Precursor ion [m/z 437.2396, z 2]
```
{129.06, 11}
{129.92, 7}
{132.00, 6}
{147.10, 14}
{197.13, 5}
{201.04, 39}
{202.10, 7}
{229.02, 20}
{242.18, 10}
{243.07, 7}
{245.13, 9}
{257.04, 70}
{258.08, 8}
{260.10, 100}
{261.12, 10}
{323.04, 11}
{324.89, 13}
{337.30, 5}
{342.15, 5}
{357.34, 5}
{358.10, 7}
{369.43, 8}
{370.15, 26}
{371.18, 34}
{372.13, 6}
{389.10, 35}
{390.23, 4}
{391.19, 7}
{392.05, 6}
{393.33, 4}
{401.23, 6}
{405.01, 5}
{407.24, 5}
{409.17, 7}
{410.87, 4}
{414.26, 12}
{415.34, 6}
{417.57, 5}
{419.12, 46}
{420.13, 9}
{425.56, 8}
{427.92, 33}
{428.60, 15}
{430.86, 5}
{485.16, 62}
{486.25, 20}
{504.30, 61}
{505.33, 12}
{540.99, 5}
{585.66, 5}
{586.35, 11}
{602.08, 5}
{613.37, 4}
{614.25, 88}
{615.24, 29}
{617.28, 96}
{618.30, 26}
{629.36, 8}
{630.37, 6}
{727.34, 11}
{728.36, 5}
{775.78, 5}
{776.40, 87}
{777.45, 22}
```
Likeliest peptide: QQLDQ[+0.9840]LK
Certainty: strong, 85%
Alternative assignments: QLKDQNK (very weak, 10%)
Mods: deamidation on Q5 | Elemental formula: C37H64N10O14 | Theoretical neutral mass: 872.4603 Da | Precursor mass error: +4.9 ppm | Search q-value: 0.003 | Neutral mass: 872.465 Da | Residues the ladder does not order: none
Peak annotations, assuming the first: 260.10 (y2) | 617.28 (y5) | 614.25 (b5) | 257.04 (b2) | 485.16 (b4) | 504.30 (y4) | 389.10 (y3) | 371.18 (y3-18) | 427.92 (parent-18^2) | 615.24 (b5 isotope) | 618.30 (y5 isotope) | 370.15 (b3) | 229.02 (a2) | 486.25 (b4 isotope) | 147.10 (y1) | 505.33 (y4 isotope) | 129.06 (y1-18) | 727.34 (b6) | 242.18 (y2-18) | 342.15 (a3) | 390.23 (y3 isotope)

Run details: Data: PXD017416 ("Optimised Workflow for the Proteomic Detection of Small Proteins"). Experimental condition: organism: Bacillus subtilis; strain: 168 trp+; material: cells; extract: Arg-C digest; method: LTQ Orbitrap Elite, CID. Fragmentation mode: CID. Fragment tolerance: 0.5 m/z.